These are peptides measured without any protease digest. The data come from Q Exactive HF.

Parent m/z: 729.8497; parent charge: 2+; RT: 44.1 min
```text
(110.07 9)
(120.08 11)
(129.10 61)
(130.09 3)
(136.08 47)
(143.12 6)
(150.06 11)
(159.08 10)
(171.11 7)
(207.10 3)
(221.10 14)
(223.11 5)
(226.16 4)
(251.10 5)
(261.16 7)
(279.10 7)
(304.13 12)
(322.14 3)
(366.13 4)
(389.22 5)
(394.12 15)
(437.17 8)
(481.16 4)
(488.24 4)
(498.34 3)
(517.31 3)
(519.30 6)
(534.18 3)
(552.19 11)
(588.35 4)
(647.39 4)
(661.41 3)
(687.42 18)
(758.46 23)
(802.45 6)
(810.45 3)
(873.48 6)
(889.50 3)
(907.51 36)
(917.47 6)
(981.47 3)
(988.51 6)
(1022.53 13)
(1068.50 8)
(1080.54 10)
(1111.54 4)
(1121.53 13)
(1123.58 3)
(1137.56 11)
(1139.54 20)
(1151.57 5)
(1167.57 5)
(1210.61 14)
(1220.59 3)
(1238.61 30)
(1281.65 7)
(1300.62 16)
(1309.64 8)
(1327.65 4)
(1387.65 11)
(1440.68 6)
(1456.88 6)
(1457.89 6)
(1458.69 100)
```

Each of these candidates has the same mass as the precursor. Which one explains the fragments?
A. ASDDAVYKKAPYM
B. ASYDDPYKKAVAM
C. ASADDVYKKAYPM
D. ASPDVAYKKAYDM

B, sequence ASYDDPYKKAVAM. Matched b and y fragment ions: 5 for A, 18 for B, 5 for C and 5 for D.

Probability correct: 99%
Annotated peaks: precursor at 1458.69 | Imm-Y at 136.08 | y_8 at 907.51 | b_11 at 1238.61 | b_10 at 1139.54 | int PYKKAV at 687.42 | y_11 at 1300.62 | int YDD at 394.12 | a_11 at 1210.61 | y_2 at 221.10 | b_10-H2O at 1121.53 | y_9 at 1022.53 | b_3-H2O at 304.13 | b_5 at 552.19 | y_1 at 150.06 | y_10 at 1137.56 | y_12 at 1387.65 | b_2 at 159.08 | b_12 at 1309.64 | b_9 at 1068.50 | b_4 at 437.17 | int YD at 279.10 | a_12 at 1281.65 | int AV at 171.11 | y_5 at 519.30 | int AV-CO at 143.12 | int SY-CO at 223.11 | int SY at 251.10 | int PYK at 389.22 | a_10 at 1111.54 | int PYKKA at 588.35 | int SYDD at 481.16 | int SYD at 366.13 | y_6 at 647.39 | b_11-H2O at 1220.59 | b_5-H2O at 534.18 | y_7 at 810.45 | int PYKK at 517.31 | b_3 at 322.14